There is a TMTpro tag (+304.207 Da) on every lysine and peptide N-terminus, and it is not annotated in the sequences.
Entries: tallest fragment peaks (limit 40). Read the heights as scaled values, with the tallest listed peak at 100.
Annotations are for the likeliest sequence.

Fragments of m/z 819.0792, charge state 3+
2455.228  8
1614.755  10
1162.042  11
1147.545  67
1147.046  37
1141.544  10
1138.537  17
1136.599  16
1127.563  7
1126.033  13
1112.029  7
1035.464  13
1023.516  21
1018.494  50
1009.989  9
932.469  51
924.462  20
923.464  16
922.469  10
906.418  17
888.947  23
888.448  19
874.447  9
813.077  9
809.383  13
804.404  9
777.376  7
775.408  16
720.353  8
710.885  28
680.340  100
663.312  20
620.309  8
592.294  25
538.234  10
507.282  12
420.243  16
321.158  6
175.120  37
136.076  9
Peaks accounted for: 136.08 is immonium Y; 175.12 is y1; 321.16 is y2-NH3; 420.24 is b1; 592.29 is b3; 663.31 is y6-NH3; 680.34 is y6; 710.89 is y12++; 720.35 is b4; 775.41 is y13++; 777.38 is b5; 809.38 is y7; 813.08 is precursor-H2O+++; 888.45 is b13++; 888.95 is b13++ iso1; 906.42 is b6; 922.47 is y8; 923.46 is y16-H2O++; 932.47 is y16++; 1009.99 is y18-NH3++; 1018.49 is y18++; 1023.52 is y9; 1035.46 is b7; 1136.60 is y10; 2455.23 is precursor
Likeliest peptide: DGDQGEEQRITIEPGTSYR 0.99
Theoretical neutral mass: 2454.1947 Da; Precursor error: +8.6 ppm; Intensity explained: 69%; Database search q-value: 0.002; Protein: Receptor-type tyrosine-protein phosphatase delta (Ptprd, Q64487); Precursor neutral mass: 2454.216 Da

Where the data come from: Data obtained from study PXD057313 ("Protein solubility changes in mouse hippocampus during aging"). The specimen is from Mus musculus. Recorded for this sample: run type: fraction series; material: hippocampus; fraction: 10. Peptides were produced with trypsin as the protease. Instrument: Orbitrap Exploris 480 (fragmentation by HCD).